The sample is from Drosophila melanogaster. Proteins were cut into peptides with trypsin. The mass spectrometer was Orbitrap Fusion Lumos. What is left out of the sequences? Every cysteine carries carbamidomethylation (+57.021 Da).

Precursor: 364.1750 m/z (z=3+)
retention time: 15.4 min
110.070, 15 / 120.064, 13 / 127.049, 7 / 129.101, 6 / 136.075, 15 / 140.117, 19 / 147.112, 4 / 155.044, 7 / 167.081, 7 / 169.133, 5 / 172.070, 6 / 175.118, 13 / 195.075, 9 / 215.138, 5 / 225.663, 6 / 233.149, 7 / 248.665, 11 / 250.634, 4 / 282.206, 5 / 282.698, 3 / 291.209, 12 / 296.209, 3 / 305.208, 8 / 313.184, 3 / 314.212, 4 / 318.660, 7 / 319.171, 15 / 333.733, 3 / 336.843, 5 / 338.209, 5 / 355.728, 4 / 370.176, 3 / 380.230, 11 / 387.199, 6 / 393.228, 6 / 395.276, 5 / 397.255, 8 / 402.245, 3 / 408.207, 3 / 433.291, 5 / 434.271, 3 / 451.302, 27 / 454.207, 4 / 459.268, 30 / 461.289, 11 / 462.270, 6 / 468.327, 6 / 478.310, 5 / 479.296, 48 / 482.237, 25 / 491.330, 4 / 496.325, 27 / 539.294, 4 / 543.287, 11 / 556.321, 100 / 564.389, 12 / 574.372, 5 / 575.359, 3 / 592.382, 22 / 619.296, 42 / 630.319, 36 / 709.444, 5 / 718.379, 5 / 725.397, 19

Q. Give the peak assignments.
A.
175.12,y1 +R
319.17,y3 +GS
482.24,y4 +Y
619.30,y5 +H
408.21,y7²⁺ +PV
454.21,b4-H2O
110.07,imm H
136.08,imm Y

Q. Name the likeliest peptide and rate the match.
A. QM[Oxidation]PVHYGSR
ID confidence: 0.98
Also possible: nothing close